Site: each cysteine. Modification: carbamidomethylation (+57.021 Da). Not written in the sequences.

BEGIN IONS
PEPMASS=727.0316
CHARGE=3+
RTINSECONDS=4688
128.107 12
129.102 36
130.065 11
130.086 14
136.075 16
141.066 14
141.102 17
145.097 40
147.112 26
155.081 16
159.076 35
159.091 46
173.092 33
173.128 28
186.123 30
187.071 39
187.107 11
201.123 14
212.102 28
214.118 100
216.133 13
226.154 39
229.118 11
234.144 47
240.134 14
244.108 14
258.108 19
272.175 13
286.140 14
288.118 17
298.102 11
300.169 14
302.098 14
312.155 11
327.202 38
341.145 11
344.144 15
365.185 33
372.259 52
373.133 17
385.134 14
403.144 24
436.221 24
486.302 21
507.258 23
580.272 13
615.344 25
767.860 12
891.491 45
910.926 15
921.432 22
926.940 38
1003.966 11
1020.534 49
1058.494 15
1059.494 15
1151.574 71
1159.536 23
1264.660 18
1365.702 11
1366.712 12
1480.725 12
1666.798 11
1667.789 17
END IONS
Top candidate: (carb)-GIIWGEDTLMEYLENPKK
Conf.: very strong
Competing matches: none found
Modified residues: carbamylation on the N-terminus; Precursor mass error: +2.9 ppm; Bond coverage: 13 of 17; From protein: Cytochrome c (CYCS, P99999); Taxon: Homo sapiens; Measured neutral mass: 2178.073 Da
Peak labels: 147.112: y1; 372.259: y3; 486.302: y4; 615.344: y5; 891.491: y7; 1020.534: y8; 1151.574: y9; 1264.660: y10; 1365.702: y11; 1480.725: y12; 1666.798: y14; 926.940: y15++; 214.118: b2; 327.202: b3; 1159.536: b10; 129.102: y1-H2O; 130.086: y1-NH3; 186.123: a2; 159.076: GE-CO internal; 187.071: GE internal; 212.102: NP internal; 226.154: PK internal; 244.108: WG internal; 272.175: IW-CO internal; 300.169: IW internal; 302.098: GED internal; 341.145: ENP internal; 403.144: GEDT internal; 136.075: Y immonium; 159.091: W immonium; 1366.712: y11 iso1; 1667.789: y14 iso1

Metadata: Sample origin: Homo sapiens. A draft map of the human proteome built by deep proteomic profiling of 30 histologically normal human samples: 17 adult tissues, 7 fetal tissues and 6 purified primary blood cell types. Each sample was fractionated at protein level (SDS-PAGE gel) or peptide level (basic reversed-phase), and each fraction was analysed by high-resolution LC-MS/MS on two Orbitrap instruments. Recorded for this sample: clinical group: histologically normal; time: fetal; material: testis; extract: basic reversed-phase peptide fractionation; method: basic reversed-phase fractionation, LTQ Orbitrap Elite; fraction: 27. Peptides were generated by digestion with trypsin. Spectra were acquired by HCD fragmentation.